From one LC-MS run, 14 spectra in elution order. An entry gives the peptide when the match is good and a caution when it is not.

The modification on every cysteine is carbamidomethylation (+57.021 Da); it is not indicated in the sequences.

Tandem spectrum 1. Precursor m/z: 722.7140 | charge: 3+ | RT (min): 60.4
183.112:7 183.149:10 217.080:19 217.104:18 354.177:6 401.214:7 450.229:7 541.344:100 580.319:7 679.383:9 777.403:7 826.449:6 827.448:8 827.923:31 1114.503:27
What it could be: {"LGNNLTEEARQGNLDPVIGR": 0.60}
Interpreted peaks: 541.344 y5; 777.403 y14++; 827.923 y15++

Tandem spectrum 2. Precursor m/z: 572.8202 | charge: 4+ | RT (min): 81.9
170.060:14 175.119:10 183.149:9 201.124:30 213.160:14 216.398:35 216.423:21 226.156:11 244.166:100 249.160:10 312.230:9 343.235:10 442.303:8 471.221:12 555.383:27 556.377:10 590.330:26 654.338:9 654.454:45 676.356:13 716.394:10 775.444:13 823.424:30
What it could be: {"ANKYLYSNPTASNPLVLVVPK": 0.90}
Interpreted peaks: 213.160 int LV; 226.156 y2-H2O; 244.166 y2; 312.230 int VLV; 343.235 y3; 442.303 y4; 471.221 int PTASN; 555.383 y5; 590.330 b5; 654.454 y6

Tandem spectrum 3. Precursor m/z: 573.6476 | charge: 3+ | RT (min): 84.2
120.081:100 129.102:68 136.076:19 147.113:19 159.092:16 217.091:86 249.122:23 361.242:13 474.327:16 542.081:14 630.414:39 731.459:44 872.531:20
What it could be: {"EFNQQLEVTGVILTK": 0.90}
Source protein: Signal recognition particle protein (ffh, Q54431)
Interpreted peaks: 120.081 imm F; 129.102 y1-H2O; 147.113 y1; 249.122 a2; 361.242 y3; 474.327 y4; 630.414 y6; 731.459 y7

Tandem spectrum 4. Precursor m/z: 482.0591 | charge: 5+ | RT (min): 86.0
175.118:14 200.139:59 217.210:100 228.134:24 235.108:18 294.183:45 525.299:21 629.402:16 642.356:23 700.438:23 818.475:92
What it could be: {"NLASVDAAVVNNSYAVPAKIDFK": 0.60}
Interpreted peaks: 200.139 a2; 228.134 b2; 235.108 int YA; 294.183 y2; 818.475 y7

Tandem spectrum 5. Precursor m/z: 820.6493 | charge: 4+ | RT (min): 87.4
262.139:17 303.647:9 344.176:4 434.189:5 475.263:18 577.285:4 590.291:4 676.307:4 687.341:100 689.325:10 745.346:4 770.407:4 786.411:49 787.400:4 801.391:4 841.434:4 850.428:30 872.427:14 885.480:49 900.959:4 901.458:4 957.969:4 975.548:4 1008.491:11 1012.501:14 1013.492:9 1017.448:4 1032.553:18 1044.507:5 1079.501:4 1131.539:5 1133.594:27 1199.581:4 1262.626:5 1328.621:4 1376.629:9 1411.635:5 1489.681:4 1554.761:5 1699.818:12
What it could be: {"DKQGQMLAFSSATNTPIISINRDDLEGDDK": 0.90}
Source protein: ABC transporter ATP-binding protein (rgpDc, O82876)
Interpreted peaks: 262.139 y2; 434.189 y4; 676.307 y6; 745.346 y13++; 801.391 b7; 841.434 y15-H2O++; 850.428 y15++; 872.427 b8; 900.959 y16++; 901.458 y16++ M+1; 957.969 y17++; 1008.491 y18++; 1376.629 y12; 1699.818 y15

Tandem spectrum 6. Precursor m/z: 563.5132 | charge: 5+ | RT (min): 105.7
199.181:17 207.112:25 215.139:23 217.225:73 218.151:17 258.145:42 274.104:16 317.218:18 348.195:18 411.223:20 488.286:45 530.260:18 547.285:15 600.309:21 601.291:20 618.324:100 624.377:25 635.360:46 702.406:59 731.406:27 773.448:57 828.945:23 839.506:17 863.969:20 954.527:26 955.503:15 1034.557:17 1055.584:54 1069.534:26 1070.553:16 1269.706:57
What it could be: {"QAYIAAIVSGLAGDTITITDSKGHIVAK": 0.90}
Source protein: Carbohydrate-binding domain-containing protein (SMU_63c, Q8DWI5)
Interpreted peaks: 215.139 int TI; 218.151 y2; 258.145 int SGL; 274.104 int GDT; 317.218 y3; 530.260 b5-NH3; 547.285 b5; 600.309 b6-H2O; 601.291 b6-NH3; 618.324 b6; 624.377 y6; 635.360 y12++; 731.406 b7; 839.506 y8; 863.969 y17++; 954.527 y9; 1055.584 y10; 1269.706 y12

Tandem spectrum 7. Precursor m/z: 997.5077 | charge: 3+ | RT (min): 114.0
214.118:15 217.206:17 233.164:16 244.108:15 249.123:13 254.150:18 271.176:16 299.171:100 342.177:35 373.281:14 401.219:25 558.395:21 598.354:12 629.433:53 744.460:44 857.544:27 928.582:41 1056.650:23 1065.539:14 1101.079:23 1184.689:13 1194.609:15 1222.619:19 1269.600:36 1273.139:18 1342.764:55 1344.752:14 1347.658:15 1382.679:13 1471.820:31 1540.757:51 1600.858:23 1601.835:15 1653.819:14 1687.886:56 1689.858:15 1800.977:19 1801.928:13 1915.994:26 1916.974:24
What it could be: {"ANLFTGWADVDLSEEGTQQAIDAGKLIK": 0.99}
Source protein: 2,3-bisphosphoglycerate-dependent phosphoglycerate mutase (gpmA, P59161)
Interpreted peaks: 244.108 int GW; 249.123 int FT; 271.176 a3; 299.171 b3; 373.281 y3; 558.395 y5; 629.433 y6; 744.460 y7; 857.544 y8; 928.582 y9; 1056.650 y10; 1065.539 y20++; 1101.079 y21++; 1184.689 y11; 1222.619 y23++; 1273.139 y24++; 1342.764 y13; 1471.820 y14; 1600.858 y15; 1687.886 y16; 1800.977 y17; 1915.994 y18

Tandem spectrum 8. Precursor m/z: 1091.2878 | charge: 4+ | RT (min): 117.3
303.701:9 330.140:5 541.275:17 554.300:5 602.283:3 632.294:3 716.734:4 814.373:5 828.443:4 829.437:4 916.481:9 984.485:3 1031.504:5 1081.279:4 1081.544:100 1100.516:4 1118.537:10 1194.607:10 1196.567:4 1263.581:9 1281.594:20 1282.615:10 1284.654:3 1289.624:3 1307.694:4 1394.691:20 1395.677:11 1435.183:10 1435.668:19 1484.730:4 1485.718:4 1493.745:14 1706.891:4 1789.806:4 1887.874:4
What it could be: {"ASPDHPVLVDSYLVGSECEVDAISDGKDVLIPGIMEHIER": 0.90}
Source protein: Carbamoyl phosphate synthase large chain (carB, Q8DUP3)
Interpreted peaks: 541.275 y9++; 554.300 y4; 632.294 b12-H2O++; 814.373 y6; 916.481 b9; 984.485 y8; 1031.504 b10; 1081.544 y9; 1100.516 b11-H2O; 1118.537 b11; 1194.607 y10; 1263.581 b12-H2O; 1281.594 b12; 1289.624 y23-H2O++; 1307.694 y11; 1394.691 b13; 1435.183 y26++; 1484.730 y27++; 1493.745 b14; 1706.891 y15

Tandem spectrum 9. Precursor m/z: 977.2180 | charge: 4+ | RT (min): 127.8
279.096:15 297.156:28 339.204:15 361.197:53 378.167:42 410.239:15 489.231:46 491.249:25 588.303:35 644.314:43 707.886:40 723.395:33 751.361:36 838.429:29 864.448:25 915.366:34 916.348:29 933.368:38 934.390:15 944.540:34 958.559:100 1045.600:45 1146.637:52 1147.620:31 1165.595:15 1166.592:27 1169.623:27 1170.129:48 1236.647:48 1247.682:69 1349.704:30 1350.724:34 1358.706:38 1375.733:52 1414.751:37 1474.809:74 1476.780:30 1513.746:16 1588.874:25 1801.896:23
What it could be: {"TMGDDWNLFDGDSNPLYDVYIVQTTSPSEVKTVAK": 0.60}
Interpreted peaks: 378.167 int YDV; 489.231 int PLYD; 491.249 int LYDV; 588.303 int PLYDV; 751.361 int PLYDVY; 915.366 b8-H2O; 916.348 b8-NH3; 933.368 b8; 958.559 y9; 1045.600 y10; 1146.637 y11; 1169.623 y21++; 1170.129 y21++ M+1; 1247.682 y12; 1358.706 y13-NH3; 1375.733 y13; 1474.809 y14

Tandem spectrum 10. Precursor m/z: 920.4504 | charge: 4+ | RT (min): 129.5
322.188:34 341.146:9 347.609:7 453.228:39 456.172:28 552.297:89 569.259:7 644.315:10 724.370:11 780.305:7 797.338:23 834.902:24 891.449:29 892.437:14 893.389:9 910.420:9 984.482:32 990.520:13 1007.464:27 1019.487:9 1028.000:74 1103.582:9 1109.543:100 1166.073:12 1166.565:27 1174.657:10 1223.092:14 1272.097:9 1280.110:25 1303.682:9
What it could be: {"AHLMVPQDDINNLYSWLNNFQVLNDTYRER": 0.90}
Source protein: phosphoenolpyruvate carboxykinase (ATP) (IGS65_001645, A0AAX1K3W5)
Interpreted peaks: 322.188 b3; 341.146 int PQD; 453.228 b4; 456.172 int PQDD; 552.297 b5; 569.259 int PQDDI; 724.370 y5; 834.902 y13++; 891.449 y14++; 892.437 b8; 984.482 y15++; 1007.464 b9; 1019.487 y16-NH3++; 1028.000 y16++; 1109.543 y17++; 1166.073 y18++; 1166.565 y18++ M+1; 1223.092 y19++; 1280.110 y20++

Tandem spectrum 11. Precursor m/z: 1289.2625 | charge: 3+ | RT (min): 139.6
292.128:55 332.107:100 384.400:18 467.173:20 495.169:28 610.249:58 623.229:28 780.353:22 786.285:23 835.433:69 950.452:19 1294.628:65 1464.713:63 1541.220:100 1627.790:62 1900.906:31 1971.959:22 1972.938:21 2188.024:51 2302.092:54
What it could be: {"TDDYQYPSYFDAVISEASSVYGISEKDIVNNGYR": 0.90}
Source protein: Penicillin-binding protein PBP2A (pbp2a, A0AAX1K1Z5)
Interpreted peaks: 292.128 int YQ; 332.107 b3; 467.173 a4; 495.169 b4; 623.229 b5; 786.285 b6; 835.433 y7; 950.452 y8; 1294.628 y11; 1464.713 y13; 1627.790 y14; 1900.906 y17; 1971.959 y18; 2188.024 y20

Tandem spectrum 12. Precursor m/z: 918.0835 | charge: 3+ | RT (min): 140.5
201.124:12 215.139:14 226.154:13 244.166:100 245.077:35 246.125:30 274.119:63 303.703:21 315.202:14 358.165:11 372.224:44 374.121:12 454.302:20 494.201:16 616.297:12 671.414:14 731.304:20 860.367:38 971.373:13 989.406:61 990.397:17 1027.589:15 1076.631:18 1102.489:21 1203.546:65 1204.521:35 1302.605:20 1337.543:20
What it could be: {"SWYGIDEIDEEIVTLEEDEDGAPK": 0.99}
Source protein: Probable DNA-directed RNA polymerase subunit delta (rpoE, Q8DWG2)
Interpreted peaks: 201.124 int VT; 215.139 int TL; 226.154 y2-H2O; 244.166 y2; 245.077 int DE; 246.125 a2; 274.119 b2; 315.202 y3; 372.224 y4; 374.121 int DEE; 494.201 b4; 616.297 y6; 860.367 y8; 989.406 y9; 1102.489 y10; 1203.546 y11; 1302.605 y12; 1337.543 b11

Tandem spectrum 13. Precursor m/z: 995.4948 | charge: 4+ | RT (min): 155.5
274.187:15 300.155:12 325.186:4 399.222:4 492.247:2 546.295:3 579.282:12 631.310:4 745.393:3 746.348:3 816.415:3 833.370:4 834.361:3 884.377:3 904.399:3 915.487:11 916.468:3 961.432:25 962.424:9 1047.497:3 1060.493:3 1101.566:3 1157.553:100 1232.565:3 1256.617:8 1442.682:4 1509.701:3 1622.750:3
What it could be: {"GELVFDASDIQGYLNPQVSGYLAVWVPVGASDNQDVR": 0.90}
Source protein: Glucosyltransferase-S (gtfD, P49331)
Interpreted peaks: 274.187 y2; 300.155 b3; 325.186 int LNP; 399.222 b4; 546.295 b5; 579.282 y11++; 631.310 y5; 746.348 y6; 833.370 y7; 904.399 y8; 961.432 y9; 1047.497 b10; 1060.493 y10; 1157.553 y11; 1232.565 b12; 1256.617 y12; 1442.682 y13; 1622.750 b15

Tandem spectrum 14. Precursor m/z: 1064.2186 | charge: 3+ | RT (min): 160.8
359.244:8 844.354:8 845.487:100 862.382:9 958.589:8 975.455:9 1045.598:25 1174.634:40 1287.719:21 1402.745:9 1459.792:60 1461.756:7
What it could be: {"AATTTDSDVIITEVGGTVGDIESLPFLEALR": 0.90}
Source protein: CTP synthase (pyrG, Q8DWG1)
Interpreted peaks: 359.244 y3; 844.354 b9-H2O; 845.487 y7; 862.382 b9; 958.589 y8; 975.455 b10; 1045.598 y9; 1174.634 y10; 1287.719 y11; 1402.745 y12; 1459.792 y13

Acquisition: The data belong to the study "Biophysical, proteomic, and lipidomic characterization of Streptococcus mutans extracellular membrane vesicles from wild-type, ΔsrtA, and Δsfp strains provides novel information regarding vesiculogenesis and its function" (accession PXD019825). This one is from Streptococcus mutans serotype C. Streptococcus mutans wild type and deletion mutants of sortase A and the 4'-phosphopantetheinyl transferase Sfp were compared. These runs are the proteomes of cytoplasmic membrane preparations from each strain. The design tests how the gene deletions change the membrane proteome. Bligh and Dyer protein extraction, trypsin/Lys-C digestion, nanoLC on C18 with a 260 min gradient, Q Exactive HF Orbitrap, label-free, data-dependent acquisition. The sample: material: cytoplasmic membrane; medium: Terleckyj defined medium; genotype: sfp deletion. The peptides result from digestion with trypsin. The instrument in this experiment was Q Exactive HF.